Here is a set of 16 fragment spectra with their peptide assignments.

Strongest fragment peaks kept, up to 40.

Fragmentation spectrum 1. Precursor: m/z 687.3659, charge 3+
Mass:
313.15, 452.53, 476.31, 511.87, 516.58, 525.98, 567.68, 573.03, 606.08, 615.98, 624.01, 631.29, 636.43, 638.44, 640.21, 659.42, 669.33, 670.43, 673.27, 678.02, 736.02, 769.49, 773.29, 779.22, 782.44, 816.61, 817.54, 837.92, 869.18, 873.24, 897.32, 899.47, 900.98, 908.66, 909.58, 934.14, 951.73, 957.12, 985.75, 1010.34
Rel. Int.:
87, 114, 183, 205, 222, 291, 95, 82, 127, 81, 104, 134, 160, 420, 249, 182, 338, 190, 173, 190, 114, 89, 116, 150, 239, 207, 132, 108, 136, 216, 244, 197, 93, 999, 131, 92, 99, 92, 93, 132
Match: FPALSLGQHVLDQSYSLGK (prob. 0.99)
Matched peaks:
908.66 y17++
638.44 y18+++
525.98 b10++
640.21 b12++
897.32 y8
782.44 y7
873.24 y16++
816.61 y15++
476.31 b9++
1010.34 y9
773.29 y14++
624.01 y11++
957.12 y18++

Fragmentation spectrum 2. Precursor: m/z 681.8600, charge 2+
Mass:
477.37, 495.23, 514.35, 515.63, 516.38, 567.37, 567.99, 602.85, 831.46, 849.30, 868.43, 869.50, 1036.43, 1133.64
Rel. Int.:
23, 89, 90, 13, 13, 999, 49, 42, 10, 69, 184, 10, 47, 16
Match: TGAPPAPTGVPAGGGR (prob. 0.90)
Matched peaks:
567.37 y13++
868.43 y10
514.35 y6
495.23 b6
849.30 b10
1036.43 y12
602.85 y14++
477.37 b6-H2O
869.50 y10 M+1
831.46 b10-H2O

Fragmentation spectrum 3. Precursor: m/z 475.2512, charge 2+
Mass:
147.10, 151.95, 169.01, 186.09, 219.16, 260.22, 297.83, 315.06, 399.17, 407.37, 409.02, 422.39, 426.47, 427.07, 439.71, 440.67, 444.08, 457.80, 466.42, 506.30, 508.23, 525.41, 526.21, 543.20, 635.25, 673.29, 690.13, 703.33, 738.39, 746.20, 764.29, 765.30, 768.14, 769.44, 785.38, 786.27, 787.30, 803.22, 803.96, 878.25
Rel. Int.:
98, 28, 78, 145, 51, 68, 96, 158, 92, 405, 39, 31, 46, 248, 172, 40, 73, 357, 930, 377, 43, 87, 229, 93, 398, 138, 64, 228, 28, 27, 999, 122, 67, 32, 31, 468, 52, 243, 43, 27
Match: ANEEVFIK (prob. 0.99)
Matched peaks:
764.29 y6
466.42 prec-H2O++
407.37 y3
635.25 y5
506.30 y4
427.07 b4-NH3
803.22 b7
526.21 b5-NH3
439.71 y7++
315.06 b3
186.09 b2
673.29 b6-NH3
765.30 y6 M+1
147.10 y1
543.20 b5
169.01 b2-NH3
444.08 b4
260.22 y2
690.13 b6
785.38 b7-H2O

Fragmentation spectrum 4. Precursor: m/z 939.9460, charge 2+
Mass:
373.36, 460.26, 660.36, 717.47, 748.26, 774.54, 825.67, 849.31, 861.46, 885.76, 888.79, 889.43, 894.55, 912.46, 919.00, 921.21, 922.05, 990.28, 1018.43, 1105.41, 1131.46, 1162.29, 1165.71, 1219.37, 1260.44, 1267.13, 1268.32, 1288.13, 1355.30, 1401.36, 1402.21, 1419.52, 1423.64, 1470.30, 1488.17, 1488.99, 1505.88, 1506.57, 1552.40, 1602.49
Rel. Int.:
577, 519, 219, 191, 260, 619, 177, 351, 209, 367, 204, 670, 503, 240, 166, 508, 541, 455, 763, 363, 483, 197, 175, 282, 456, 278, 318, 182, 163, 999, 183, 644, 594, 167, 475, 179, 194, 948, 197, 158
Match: INVEYELEDGGSLSPEK (prob. 0.99)
Matched peaks:
1506.57 b14
1018.43 y10
889.43 y9
1419.52 b13
774.54 y8
1423.64 y13
373.36 y3
460.26 y4
1131.46 y11
1260.44 y12
990.28 b8
1105.41 b9
1219.37 b11
748.26 b6
660.36 y6
861.46 b7
1162.29 b10
1552.40 y14
717.47 y7

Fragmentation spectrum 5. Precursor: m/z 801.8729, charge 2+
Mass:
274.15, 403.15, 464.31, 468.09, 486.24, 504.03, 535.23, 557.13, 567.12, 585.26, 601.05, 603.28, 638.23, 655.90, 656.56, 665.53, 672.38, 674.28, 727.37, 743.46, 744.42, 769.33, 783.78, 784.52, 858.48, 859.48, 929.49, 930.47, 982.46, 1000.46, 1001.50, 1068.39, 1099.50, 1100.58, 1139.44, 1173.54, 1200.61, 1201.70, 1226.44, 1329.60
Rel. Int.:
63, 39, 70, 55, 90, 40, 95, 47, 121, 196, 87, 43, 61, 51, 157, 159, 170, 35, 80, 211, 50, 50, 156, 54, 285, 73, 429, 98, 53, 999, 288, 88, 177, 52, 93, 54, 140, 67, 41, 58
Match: SWETVAADAHASTEK (prob. 0.99)
Matched peaks:
1000.46 y10
929.49 y9
1001.50 y10 M+1
858.48 y8
743.46 y7
585.26 b5-H2O
1099.50 y11
672.38 y6
665.53 y13++
656.56 y13-H2O++ or b6-H2O
1200.61 y12
930.47 y9 M+1
535.23 y5
1139.44 b11
486.24 b4-H2O
1068.39 b10
601.05 y12++
727.37 b7-H2O
859.48 y8 M+1
464.31 y4
1201.70 y12 M+1
274.15 b2
1329.60 y13
982.46 y10-H2O
1100.58 y11 M+1
744.42 y7 M+1
603.28 b5
1226.44 b12
504.03 b4
403.15 b3
674.28 b6

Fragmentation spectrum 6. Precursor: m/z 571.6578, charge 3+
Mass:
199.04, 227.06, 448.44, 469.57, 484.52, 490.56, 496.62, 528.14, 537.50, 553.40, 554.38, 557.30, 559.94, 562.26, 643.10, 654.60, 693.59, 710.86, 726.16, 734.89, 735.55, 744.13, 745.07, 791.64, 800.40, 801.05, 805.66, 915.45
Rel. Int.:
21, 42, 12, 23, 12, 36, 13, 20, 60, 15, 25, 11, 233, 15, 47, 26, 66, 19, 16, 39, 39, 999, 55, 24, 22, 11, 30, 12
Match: LITTFTVHDLGTPGLK (prob. 0.90)
Matched peaks:
744.13 y14++
559.94 y11-H2O++
693.59 y13++
643.10 y12++
227.06 b2
734.89 y14-H2O++
554.38 y6-H2O
791.64 y15-H2O++
469.57 y9++
199.04 a2

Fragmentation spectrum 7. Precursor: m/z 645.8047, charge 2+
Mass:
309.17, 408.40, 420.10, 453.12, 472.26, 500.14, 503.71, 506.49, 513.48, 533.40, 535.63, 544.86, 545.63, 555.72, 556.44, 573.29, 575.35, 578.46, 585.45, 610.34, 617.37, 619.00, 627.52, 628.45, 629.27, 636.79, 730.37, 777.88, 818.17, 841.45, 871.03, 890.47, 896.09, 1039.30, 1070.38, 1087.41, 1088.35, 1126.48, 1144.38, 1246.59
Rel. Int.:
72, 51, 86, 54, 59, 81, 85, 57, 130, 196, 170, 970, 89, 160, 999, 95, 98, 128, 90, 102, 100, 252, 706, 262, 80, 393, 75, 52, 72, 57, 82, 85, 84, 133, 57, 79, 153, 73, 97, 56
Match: SDPTDLELGESK (prob. 0.99)
Matched peaks:
544.86 y10++
636.79 prec-H2O++
533.40 y5
535.63 y10-H2O++
1088.35 y10
1039.30 b10-H2O
1144.38 b11
420.10 y4
890.47 y8
730.37 a7
1126.48 b11-H2O
1070.38 y10-H2O

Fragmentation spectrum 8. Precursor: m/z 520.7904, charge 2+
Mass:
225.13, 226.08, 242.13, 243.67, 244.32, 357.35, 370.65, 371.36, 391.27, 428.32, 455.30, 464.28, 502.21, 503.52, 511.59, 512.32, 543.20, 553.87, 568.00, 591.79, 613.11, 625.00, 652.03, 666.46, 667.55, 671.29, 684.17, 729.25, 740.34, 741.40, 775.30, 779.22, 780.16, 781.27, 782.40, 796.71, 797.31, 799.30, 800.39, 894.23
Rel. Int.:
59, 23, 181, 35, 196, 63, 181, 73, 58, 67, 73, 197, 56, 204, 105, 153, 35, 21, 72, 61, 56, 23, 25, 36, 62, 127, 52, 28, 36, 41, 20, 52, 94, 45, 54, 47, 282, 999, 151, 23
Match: IQQQDALPK (prob. 0.99)
Matched peaks:
799.30 y7
797.31 b7
464.28 y8++
244.32 y2
242.13 b2
800.39 y7 M+1
671.29 y6
511.59 prec-H2O++
780.16 b7-NH3
428.32 y4
357.35 y3
225.13 b2-NH3
613.11 b5
782.40 y7-NH3
684.17 b6
779.22 b7-H2O
543.20 y5
894.23 b8

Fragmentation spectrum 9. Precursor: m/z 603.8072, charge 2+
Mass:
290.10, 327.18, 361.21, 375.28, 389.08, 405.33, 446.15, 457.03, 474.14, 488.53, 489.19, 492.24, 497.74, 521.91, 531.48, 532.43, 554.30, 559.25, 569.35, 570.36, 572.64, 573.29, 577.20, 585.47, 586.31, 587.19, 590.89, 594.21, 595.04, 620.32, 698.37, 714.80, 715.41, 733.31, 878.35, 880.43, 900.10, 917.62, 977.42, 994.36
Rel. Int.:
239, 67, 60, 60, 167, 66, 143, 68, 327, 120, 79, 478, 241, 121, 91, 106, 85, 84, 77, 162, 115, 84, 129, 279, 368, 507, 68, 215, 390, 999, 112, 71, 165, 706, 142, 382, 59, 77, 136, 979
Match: VLNFIQSDDR (prob. 0.99)
Matched peaks:
620.32 y5
994.36 y8
733.31 y6
587.19 b5
492.24 y4
595.04 prec-H2O++
880.43 y7
474.14 b4
497.74 y8++
290.10 y2
715.41 b6
570.36 b5-NH3
446.15 a4
977.42 y8-NH3
698.37 b6-NH3
554.30 y9++
569.35 b5-H2O
917.62 b8
457.03 b4-NH3
327.18 b3
405.33 y3

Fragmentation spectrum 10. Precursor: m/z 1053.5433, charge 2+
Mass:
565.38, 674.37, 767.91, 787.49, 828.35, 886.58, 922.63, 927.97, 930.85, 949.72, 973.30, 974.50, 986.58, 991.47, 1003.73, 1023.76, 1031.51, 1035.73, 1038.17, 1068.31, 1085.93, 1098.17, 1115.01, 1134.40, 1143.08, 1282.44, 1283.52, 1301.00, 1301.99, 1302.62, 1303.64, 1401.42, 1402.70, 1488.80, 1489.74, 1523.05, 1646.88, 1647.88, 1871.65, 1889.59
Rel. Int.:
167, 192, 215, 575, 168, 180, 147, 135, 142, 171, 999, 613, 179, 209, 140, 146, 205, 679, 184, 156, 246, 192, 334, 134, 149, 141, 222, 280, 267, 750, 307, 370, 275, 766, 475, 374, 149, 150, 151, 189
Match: ATSLSSASVDDVSVIDDLLAK (prob. 0.90)
Matched peaks:
973.30 y9
1488.80 y14
1302.62 y12
974.50 y9 M+1
787.49 y7
1489.74 y14 M+1
1401.42 y13
1303.64 y12 M+1
674.37 y6
886.58 y8
1647.88 y16 M+1
1646.88 y16

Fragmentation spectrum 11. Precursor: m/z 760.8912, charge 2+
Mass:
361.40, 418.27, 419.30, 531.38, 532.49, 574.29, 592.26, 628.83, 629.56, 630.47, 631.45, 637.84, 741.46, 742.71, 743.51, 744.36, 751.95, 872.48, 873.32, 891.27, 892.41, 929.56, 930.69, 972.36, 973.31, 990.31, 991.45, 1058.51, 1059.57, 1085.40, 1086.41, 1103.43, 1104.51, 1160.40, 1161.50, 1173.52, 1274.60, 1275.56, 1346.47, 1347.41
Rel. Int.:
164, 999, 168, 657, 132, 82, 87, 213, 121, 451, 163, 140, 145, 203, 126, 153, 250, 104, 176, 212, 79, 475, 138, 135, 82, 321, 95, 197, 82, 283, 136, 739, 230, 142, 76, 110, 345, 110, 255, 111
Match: VFTDEGLEVLGWR (prob. 0.99)
Matched peaks:
418.27 y3
1103.43 b10
531.38 y4
929.56 y8
630.47 y5
1274.60 y11
990.31 b9
1085.40 b10-H2O
1346.47 b12
751.95 prec-H2O++
1104.51 b10 M+1
891.27 b8
1058.51 y9
873.32 b8-H2O
419.30 y3 M+1
361.40 y2
631.45 y5 M+1
744.36 b7-H2O
741.46 y6-H2O
1160.40 b11
637.84 y11++
930.69 y8 M+1
1086.41 b10-H2O M+1
972.36 b9-H2O
532.49 y4 M+1
1347.41 b12 M+1
1173.52 y10
1275.56 y11 M+1
872.48 y7
991.45 b9 M+1
592.26 b5
973.31 b9-H2O M+1
574.29 b5-H2O
1059.57 y9 M+1
892.41 b8 M+1
1161.50 b11 M+1

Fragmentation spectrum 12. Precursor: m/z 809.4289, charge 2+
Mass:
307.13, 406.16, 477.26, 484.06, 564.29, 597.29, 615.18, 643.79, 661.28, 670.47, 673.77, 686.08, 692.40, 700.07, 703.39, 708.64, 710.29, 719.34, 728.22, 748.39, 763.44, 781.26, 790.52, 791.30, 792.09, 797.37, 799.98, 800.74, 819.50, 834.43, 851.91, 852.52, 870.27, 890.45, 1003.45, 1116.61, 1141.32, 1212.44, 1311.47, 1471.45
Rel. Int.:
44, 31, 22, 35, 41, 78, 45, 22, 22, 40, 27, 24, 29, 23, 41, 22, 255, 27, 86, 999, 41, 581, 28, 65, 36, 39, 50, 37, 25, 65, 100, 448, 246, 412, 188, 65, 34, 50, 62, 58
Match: TVATEILAAPSSAVC[Carbamidomethyl]K (prob. 0.99)
Matched peaks:
748.39 y7
781.26 b8-H2O
852.52 b9-H2O
890.45 y9
710.29 b7-H2O
870.27 b9
1003.45 y10
728.22 b7
597.29 b6-H2O
1116.61 y11
1311.47 b14
1471.45 b15
1212.44 b13
615.18 b6
307.13 y2
564.29 y5
484.06 b5-H2O
1141.32 b12
406.16 y3
673.77 y13++
477.26 y4

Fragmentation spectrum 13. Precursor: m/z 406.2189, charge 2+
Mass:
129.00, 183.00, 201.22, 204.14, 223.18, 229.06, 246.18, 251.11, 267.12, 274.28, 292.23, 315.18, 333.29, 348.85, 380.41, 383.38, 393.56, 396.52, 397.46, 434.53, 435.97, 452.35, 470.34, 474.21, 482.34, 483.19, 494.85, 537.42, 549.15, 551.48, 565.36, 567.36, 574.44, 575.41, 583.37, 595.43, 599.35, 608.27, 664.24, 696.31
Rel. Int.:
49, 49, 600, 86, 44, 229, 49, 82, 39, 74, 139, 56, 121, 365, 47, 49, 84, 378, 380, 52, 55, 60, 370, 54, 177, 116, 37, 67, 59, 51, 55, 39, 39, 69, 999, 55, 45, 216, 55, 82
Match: DILHEGK (prob. 0.99)
Matched peaks:
583.37 y5
201.22 a2
397.46 prec-H2O++
470.34 y4
348.85 y6++
229.06 b2
608.27 b5
292.23 y5++
333.29 y3
204.14 y2
696.31 y6
452.35 y4-H2O
315.18 y3-H2O
565.36 y5-H2O
129.00 y1-H2O

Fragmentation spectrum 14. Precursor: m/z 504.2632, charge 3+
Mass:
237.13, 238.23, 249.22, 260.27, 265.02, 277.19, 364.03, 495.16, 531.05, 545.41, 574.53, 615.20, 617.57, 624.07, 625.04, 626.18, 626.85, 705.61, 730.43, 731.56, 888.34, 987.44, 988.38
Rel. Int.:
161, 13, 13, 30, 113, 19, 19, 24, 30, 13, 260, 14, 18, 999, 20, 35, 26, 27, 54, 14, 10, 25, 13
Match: TYVSGNAISKDDIK (prob. 0.90)
Matched peaks:
624.07 y12++
574.53 y11++
237.13 a2
265.02 b2
626.18 b12++
260.27 y2
531.05 y10++

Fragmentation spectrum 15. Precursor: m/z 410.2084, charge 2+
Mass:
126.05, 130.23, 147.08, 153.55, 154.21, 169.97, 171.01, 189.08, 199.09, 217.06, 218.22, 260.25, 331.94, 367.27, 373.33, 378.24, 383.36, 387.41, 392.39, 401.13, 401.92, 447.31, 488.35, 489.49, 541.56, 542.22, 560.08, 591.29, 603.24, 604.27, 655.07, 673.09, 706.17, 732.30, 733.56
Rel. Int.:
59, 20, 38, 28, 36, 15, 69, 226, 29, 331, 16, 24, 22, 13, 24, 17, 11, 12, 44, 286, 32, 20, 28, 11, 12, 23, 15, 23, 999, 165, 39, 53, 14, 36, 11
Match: SEDDLLK (prob. 0.99)
Matched peaks:
603.24 y5
217.06 b2
401.13 prec-H2O++
189.08 a2
604.27 y5 M+1
673.09 b6
147.08 y1
732.30 y6
199.09 b2-H2O
488.35 y4
260.25 y2
373.33 y3
542.22 b5-H2O
331.94 b3
447.31 b4
489.49 y4 M+1

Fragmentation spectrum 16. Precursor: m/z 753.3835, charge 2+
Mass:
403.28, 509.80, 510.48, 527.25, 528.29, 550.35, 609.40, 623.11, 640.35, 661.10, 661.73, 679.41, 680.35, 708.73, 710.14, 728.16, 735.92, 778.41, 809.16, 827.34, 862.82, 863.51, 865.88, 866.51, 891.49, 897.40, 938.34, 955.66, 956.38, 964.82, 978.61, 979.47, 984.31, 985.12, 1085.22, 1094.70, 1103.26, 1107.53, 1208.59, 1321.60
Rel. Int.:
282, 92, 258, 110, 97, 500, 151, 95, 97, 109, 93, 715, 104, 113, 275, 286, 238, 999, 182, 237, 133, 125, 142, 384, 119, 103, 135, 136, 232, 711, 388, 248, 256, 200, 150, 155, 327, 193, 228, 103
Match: GLDLESIVEFNNR (prob. 0.99)
Matched peaks:
778.41 y6
679.41 y5
550.35 y4
978.61 y8
403.28 y3
979.47 y8 M+1
827.34 b8
956.38 b9
1107.53 y9
938.34 b9-H2O
891.49 y7
680.35 y5 M+1

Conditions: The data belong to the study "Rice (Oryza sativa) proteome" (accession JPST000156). Species of origin: Oryza sativa. Digestion was done with trypsin. Instrument used: LTQ Orbitrap. Fragments were measured at unit resolution, so match them within 0.5 m/z.